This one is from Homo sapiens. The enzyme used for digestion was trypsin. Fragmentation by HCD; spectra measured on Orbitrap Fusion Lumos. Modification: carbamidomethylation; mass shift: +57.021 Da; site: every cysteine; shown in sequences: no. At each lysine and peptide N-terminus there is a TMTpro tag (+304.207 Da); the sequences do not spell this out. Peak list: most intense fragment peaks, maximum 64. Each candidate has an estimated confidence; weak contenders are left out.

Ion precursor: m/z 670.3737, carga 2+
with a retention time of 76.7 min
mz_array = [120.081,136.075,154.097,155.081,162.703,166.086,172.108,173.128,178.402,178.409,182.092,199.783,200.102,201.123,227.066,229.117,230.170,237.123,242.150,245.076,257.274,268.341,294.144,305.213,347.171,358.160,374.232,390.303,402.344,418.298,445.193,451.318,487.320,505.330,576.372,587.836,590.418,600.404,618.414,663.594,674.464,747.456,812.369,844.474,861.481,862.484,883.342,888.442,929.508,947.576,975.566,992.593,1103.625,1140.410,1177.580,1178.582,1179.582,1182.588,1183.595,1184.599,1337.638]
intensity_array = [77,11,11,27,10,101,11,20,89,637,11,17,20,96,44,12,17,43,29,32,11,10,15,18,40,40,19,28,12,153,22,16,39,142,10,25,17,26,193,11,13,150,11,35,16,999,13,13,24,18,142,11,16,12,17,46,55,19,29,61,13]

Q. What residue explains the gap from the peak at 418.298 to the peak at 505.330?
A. The interval measures 87.032 and matches serine (S), residue mass 87.032.

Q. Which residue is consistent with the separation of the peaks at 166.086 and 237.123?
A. The residue matching the gap of 71.037 is alanine (A), residue mass 71.037.

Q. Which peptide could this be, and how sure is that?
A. ISLEDIQAF, confident

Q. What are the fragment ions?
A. 120.081 (immonium F) | 166.086 (y1) | 172.108 (QA-CO internal) | 173.128 (SL-CO internal) | 200.102 (QA internal) | 201.123 (SL internal) | 227.066 (ED-H2O internal) | 229.117 (DI internal) | 237.123 (y2) | 242.150 (IQ internal) | 245.076 (ED internal) | 305.213 (tag ion) | 347.171 (y3-H2O) | 358.160 (LED internal) | 390.303 (a1) | 418.298 (b1) | 445.193 (SLED internal) | 487.320 (b2-H2O) | 505.330 (b2) | 590.418 (a3) | 600.404 (b3-H2O) | 618.414 (b3) | 747.456 (b4) | 844.474 (b5-H2O) | 862.484 (b5) | 947.576 (a6) | 975.566 (b6) | 1103.625 (b7)

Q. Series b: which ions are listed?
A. b1, b2, b3, b4, b5, b6 and b7.

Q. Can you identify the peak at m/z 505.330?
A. m/z 505.330 is b2: the first 2 residues (IS), charge 1+.

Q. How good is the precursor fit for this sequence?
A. m/z (calc) = 670.3751; error = -2.0 ppm.

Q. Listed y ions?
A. y1 and y2.